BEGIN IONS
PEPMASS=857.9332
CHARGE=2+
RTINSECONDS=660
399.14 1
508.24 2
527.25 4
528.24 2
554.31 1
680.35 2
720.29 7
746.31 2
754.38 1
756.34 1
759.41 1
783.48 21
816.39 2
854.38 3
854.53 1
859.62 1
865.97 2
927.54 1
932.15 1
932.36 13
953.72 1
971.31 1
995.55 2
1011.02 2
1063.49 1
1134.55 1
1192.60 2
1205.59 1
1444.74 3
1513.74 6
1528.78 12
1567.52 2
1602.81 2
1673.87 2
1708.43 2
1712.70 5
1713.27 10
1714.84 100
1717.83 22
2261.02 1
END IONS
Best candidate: ADFRDDPDPRKVNLG (tentative)
Neutral mass: 1713.852 Da
Peak identities: y7 = 783.48; y9 = 995.55; y13 = 1528.78; b6 = 720.29; b8 = 932.36; precursor = 1714.84

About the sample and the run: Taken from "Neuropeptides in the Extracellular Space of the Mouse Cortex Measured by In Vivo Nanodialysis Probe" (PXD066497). The sample originates from Mus musculus. No protease was used to prepare these peptides. The mass spectrometer was timsTOF Pro.